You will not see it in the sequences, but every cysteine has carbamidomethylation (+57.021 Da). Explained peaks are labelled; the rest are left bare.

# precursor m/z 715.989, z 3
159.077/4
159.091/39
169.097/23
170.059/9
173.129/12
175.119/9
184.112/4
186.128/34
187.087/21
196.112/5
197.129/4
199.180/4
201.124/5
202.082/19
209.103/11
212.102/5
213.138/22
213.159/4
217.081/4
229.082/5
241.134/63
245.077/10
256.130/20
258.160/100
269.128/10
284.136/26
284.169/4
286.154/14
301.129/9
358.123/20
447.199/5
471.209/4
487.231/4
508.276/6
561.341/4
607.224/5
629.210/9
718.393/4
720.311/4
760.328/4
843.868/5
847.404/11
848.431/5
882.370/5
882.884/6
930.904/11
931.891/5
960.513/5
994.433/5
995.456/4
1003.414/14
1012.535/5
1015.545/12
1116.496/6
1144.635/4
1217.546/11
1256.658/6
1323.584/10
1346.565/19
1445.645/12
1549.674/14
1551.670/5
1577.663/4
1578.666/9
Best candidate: none found
Observed mass: 2144.945 Da

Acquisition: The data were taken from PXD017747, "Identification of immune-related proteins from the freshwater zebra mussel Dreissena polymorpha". The origin of the sample is Dreissena polymorpha. The peptides result from digestion with trypsin. Instrument of acquisition: Q Exactive HF.